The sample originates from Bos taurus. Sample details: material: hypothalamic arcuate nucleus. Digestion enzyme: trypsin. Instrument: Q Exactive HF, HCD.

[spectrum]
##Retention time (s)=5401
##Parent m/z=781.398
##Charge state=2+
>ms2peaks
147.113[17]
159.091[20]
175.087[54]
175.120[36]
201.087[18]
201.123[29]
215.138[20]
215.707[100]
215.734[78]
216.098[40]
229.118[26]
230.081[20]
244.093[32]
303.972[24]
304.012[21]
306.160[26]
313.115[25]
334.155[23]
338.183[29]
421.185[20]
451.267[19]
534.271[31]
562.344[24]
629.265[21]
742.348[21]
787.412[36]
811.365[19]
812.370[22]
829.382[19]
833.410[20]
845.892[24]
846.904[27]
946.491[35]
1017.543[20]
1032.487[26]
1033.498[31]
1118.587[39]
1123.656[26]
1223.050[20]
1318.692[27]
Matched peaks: 147.113 -> y1, 421.185 -> y3, 534.271 -> y4, 833.410 -> y7, 946.491 -> y8, 1017.543 -> y9, 1118.587 -> y10, 1318.692 -> y12, 244.093 -> b2, 313.115 -> b3-H2O, 216.098 -> a2
Likeliest peptide: NESLTALDALIC[Carbamidomethyl]NK
Probability correct: 99%
Theoretical neutral mass: 1560.7818 Da
Explained intensity: 26%
Bonds covered: 8 of 13
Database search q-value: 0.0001
Source protein: Plexin-C1 (PLXNC1, A0A3Q1LTZ7)
Protein positions: 1057-1070
Organism: Bos taurus
Precursor neutral mass: 1560.781 Da
Order not shown by the fragments: N1-E2, S3-L4, D8-L10, C12-N13